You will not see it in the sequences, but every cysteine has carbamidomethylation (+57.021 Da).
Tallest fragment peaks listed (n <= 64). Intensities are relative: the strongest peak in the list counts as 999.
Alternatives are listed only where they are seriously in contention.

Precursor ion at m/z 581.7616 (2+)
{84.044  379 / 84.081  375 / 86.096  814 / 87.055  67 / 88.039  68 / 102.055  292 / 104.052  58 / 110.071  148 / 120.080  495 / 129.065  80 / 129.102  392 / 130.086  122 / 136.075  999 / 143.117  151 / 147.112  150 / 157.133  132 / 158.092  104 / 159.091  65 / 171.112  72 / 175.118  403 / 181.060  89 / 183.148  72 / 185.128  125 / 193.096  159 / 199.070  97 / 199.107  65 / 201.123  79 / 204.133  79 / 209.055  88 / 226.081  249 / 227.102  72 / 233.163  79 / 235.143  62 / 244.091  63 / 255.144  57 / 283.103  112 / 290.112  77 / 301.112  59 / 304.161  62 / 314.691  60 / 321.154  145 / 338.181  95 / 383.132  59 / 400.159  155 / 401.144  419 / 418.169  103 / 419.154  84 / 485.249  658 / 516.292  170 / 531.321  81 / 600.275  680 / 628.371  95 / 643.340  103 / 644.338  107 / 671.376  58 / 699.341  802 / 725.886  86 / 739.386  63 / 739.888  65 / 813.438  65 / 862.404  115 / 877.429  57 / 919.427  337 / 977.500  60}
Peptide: ENGYVDFYR (confident)
PTMs: none
Theoretical neutral mass: 1161.5091 Da
Precursor error: -0.4 ppm
Share of listed intensity explained: 52%
Bonds covered: 7 of 8
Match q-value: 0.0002
Observed mass: 1161.509 Da
Order not shown by the fragments: E1-N2
Assignments: y(1) (175.118) | y(2) (338.181) | y(3) (485.249) | y(4) (600.275) | y(5) (699.341) | y(6) (862.404) | y(7) (919.427) | b(2) (244.091) | b(3) (301.112) | y(1)-17 (158.092) | y(2)-17 (321.154) | b(2)-18 (226.081) | b(3)-18 (283.103) | a(1) (102.055) | imm. E-18 (84.044) | imm. N (87.055) | imm. D (88.039) | imm. F (120.080) | imm. Y (136.075)

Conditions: Material from Mytilus edulis was analysed. The protein sample was treated with trypsin for digestion. Note that the instrument was Q Exactive.